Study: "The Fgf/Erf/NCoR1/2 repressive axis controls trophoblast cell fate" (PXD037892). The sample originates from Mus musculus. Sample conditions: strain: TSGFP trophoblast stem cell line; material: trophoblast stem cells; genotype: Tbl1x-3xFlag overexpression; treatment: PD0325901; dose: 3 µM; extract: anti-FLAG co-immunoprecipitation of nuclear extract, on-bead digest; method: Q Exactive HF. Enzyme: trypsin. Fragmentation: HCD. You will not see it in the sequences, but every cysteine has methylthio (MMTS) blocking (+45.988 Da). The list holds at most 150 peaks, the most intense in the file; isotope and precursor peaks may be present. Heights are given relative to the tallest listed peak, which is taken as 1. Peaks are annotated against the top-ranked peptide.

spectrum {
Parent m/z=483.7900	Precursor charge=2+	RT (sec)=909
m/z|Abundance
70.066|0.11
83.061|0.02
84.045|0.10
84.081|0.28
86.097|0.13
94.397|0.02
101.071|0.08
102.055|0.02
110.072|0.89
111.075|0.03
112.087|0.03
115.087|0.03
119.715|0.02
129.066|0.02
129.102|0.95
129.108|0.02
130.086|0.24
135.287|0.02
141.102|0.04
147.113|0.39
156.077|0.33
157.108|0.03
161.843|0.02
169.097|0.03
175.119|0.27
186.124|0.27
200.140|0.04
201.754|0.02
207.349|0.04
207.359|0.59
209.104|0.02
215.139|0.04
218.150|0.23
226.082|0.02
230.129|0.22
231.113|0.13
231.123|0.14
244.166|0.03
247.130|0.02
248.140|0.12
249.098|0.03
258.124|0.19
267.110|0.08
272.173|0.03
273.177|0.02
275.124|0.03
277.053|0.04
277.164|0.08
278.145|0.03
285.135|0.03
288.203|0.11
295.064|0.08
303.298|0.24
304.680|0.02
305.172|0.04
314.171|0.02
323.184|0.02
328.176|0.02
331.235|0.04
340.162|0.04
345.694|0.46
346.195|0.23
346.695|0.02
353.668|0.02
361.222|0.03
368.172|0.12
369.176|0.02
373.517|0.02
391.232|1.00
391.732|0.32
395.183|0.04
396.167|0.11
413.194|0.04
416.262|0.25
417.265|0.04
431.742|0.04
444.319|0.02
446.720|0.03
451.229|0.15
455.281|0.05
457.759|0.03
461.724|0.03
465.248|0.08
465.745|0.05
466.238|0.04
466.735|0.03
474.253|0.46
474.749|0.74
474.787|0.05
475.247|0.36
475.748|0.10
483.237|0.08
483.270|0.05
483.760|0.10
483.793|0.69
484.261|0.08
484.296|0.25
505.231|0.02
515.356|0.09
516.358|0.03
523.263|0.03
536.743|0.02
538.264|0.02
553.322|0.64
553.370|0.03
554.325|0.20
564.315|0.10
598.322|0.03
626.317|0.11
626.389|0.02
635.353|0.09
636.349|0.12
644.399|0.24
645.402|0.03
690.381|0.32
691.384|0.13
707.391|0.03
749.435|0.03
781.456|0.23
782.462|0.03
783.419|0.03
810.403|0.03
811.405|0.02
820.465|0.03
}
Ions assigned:
ion	m/z
y1	147.11
y2	218.15
y3	331.24
y4	444.32
y5	515.36
y6	644.40
y7	781.46
y7^2	391.23
y8^2	455.28
b2	186.12
b3	323.18
b5	523.26
b6	636.35
b7	749.44
b8	820.47
y1-H2O	129.10
y1-NH3	130.09
y2-H2O	200.14
y6-H2O	626.39
b2-NH3	169.10
b3-H2O	305.17
prec-H2O^2	474.79
prec^2	483.79
int(EAL)	314.17
int(HEAL)	451.23
int(KHEA)	466.24
imm. E-H2O	84.05
imm. K-NH3	84.08
imm. L/I	86.10
imm. E	102.06
imm. H	110.07
imm. H M+1	111.08
y7^2 M+1	391.73
prec^2 M+1	484.30
y5 M+1	516.36
y6 M+1	645.40
y7 M+1	782.46
Best hit: GKHEALLAK - 0.99
Theoretical neutral mass: 965.5658 Da; Precursor mass error: -0.4 ppm; Backbone bonds with an ion: 8 of 8; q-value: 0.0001; Protein: Structural maintenance of chromosomes protein 2 (Smc2, Q8CG48); Protein positions: 494-502; Species: Mus musculus; Observed mass: 965.565 Da